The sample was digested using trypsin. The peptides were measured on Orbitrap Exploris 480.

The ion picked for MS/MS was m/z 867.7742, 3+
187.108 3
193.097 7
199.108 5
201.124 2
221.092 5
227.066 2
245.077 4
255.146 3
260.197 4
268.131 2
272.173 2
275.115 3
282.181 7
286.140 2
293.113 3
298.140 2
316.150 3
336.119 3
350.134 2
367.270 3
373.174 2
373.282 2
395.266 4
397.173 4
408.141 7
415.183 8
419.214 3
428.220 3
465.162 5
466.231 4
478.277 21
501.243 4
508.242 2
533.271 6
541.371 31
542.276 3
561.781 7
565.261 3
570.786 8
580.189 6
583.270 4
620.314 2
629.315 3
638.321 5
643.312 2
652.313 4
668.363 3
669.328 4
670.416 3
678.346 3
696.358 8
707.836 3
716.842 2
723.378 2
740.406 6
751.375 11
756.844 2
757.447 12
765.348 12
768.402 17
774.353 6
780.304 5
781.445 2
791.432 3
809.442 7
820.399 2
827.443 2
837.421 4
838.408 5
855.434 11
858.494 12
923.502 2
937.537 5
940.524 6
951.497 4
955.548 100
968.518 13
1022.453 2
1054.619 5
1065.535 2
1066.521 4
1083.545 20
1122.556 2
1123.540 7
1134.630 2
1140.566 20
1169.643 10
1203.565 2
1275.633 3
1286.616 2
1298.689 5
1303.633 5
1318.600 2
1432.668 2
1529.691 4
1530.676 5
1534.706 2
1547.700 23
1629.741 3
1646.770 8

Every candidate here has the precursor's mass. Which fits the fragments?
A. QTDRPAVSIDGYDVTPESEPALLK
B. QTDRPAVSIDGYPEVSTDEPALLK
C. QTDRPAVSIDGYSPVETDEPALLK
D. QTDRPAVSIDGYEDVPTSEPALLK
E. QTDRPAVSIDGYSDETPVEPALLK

QTDRPAVSIDGYEDVPTSEPALLK, labeled D. The b and y ion matches total 18 for A, 17 for B, 17 for C, 28 for D and 17 for E.

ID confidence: almost certain, 99%
Matched peaks: 260.197: y2, 373.282: y3, 541.371: y5, 670.416: y6, 757.447: y7, 858.494: y8, 955.548: y9, 478.277: y9++, 1054.619: y10, 1169.643: y11, 1298.689: y12, 501.243: b4, 669.328: b6, 768.402: b7, 855.434: b8, 428.220: b8++, 968.518: b9, 1083.545: b10, 542.276: b10++, 1140.566: b11, 570.786: b11++, 1303.633: b12, 652.313: b12++, 1432.668: b13, 716.842: b13++, 1547.700: b14, 774.353: b14++, 1646.770: b15, 937.537: y9-H2O, 751.375: b7-NH3, 837.421: b8-H2O, 838.408: b8-NH3, 419.214: b8-H2O++, 951.497: b9-NH3, 1065.535: b10-H2O, 1066.521: b10-NH3, 533.271: b10-H2O++, 1122.556: b11-H2O, 1123.540: b11-NH3, 561.781: b11-H2O++, 643.312: b12-H2O++, 707.836: b13-H2O++, 1529.691: b14-H2O, 1530.676: b14-NH3, 765.348: b14-H2O++, 1629.741: b15-NH3, 1022.453: b19-NH3++, 740.406: a7, 827.443: a8, 940.524: a9, 1275.633: a12, 187.108: int(VS), 193.097: int(GY-CO), 199.108: int(PT), 201.124: int(SI), 221.092: int(GY), 227.066: int(ED-H2O), 245.077: int(ED), 282.181: int(PAL), 286.140: int(IDG), 293.113: int(YE), 298.140: int(EPA), 316.150: int(SID), 336.119: int(DGY), 350.134: int(GYE), 373.174: int(SIDG), 395.266: int(PALL), 408.141: int(YED), 415.183: int(PTSE), 465.162: int(DGYE), 583.270: int(PTSEPA)